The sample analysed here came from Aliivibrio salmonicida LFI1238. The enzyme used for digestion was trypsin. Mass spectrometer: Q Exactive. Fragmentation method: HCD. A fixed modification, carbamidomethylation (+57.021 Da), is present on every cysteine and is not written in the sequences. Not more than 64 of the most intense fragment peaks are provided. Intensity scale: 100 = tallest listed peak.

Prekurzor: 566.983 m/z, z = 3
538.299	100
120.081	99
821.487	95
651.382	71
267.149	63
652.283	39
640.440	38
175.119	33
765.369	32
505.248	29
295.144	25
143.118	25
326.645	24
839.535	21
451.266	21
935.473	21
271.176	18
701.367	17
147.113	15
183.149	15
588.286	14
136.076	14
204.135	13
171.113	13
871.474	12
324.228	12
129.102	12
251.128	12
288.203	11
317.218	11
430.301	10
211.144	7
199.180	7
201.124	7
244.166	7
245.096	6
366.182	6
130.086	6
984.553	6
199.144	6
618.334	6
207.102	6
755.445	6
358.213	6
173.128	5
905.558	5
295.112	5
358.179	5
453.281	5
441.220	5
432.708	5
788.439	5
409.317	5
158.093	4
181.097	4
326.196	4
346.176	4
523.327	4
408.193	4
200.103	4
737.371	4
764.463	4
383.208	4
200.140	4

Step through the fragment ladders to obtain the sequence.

With a charge of 3+, the precursor at m/z 566.983 amounts to 1697.927 Da as a neutral molecule.

y series, read from the C-terminus, starting from water plus a proton (19.018):
y1 175.119: +156.101 = R
y2 288.203: +113.084 = L/I
y3 451.266: +163.063 = Y
y4 538.299: +87.033 = S
y5 651.382: +113.083 = L/I
y6 764.463: +113.081 = L/I
y7 821.487: +57.024 = G
Mass difference, last y ion to MH+: 877.45 = a gap of unknown composition

Beginning at a proton (1.007), read the b ions from the N-terminus:
b2 245.096: +244.089 = a gap that fits D + E, or M(+15.99) + P (order open)
b3 358.179: +113.083 = L/I
b4 505.248: +147.069 = F
b5 652.283: +147.035 = M(+15.99)
b6 765.369: +113.086 = L/I
b8 935.473: +170.104 = a gap that fits A + V, or G + L/I (order open)

From b 765.369, y 821.487 and the neutral mass: 113.09 = L/I

So far the sequence reads [244.089]LFM(+15.99)LLGLLSYLR, with masses in place of the unread parts. Read L as L or I.

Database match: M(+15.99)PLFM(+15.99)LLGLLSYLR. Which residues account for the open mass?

- M(+15.99)P: calculated 244.088, observed 244.089
Peptide mass: 1697.925 Da (calculated).

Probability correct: 0.99
Fragment ions: 120.081: imm F; 136.076: imm Y; 143.118: int. LG-CO; 158.093: y1-NH3; 171.113: int. LG; 173.128: int. LS-CO; 175.119: y1; 181.097: b2-CH4SO; 183.149: int. PL-CO; 201.124: int. LS; 211.144: int. PL; 245.096: b2; 271.176: y2-NH3; 288.203: y2; 295.112: int. FM(+15.99); 326.196: y5²⁺; 358.179: b3; 358.213: int. PLF; 408.193: int. LFM(+15.99); 451.266: y3; 505.248: b4; 538.299: y4; 588.286: b5-CH4SO; 618.334: int. PLFM(+15.99)L; 651.382: y5; 652.283: b5; 701.367: b6-CH4SO; 737.371: a6; 764.463: y6; 765.369: b6; 821.487: y7; 871.474: b8-CH4SO; 935.473: b8; 984.553: b9-CH4SO